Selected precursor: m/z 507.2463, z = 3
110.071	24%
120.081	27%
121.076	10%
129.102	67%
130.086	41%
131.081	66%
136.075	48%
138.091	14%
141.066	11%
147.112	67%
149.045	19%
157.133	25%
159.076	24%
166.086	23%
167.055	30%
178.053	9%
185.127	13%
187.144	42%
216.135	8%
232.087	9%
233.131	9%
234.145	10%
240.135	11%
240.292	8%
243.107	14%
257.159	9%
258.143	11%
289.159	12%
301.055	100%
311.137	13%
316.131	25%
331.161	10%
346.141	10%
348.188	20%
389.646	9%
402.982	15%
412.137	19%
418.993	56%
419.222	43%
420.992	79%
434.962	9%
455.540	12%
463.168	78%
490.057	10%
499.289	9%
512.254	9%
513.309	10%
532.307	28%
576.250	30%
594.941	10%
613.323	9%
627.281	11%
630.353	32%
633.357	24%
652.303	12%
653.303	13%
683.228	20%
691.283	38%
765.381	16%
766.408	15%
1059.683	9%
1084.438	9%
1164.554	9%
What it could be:
1) M(+15.99)PAM(+15.99)LDAQNQLQK	0.98
PTMs: oxidation on M1 and oxidation on M4
Calculated monoisotopic mass: 1518.7170 Da
Neutral mass: 1518.717 Da
Interpreted peaks:
m/z 129.102: y1-H2O
m/z 130.086: y1-NH3
m/z 138.091: y2(2+)
m/z 147.112: y1
m/z 257.159: y2-H2O
m/z 258.143: y2-NH3
m/z 316.131: b3
m/z 463.168: b4
m/z 499.289: y4-NH3
m/z 512.254: b5-CH4SO
m/z 576.250: b5
m/z 613.323: y5-NH3
m/z 627.281: b6-CH4SO
m/z 630.353: y5
m/z 691.283: b6

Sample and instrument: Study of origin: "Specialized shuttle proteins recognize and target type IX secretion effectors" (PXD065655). The sample comes from Flavobacterium johnsoniae. The sample: strain: CJ1827 (streptomycin-resistant derivative of ATCC 17061); material: cell lysate; medium: Casitone Yeast Extract (CYE); extract: anti-GFP co-immunoprecipitation after DSSO cross-linking. Protein cleavage by trypsin. Instrument: Q Exactive Plus. Note that fragments of known charge are reported as if singly charged.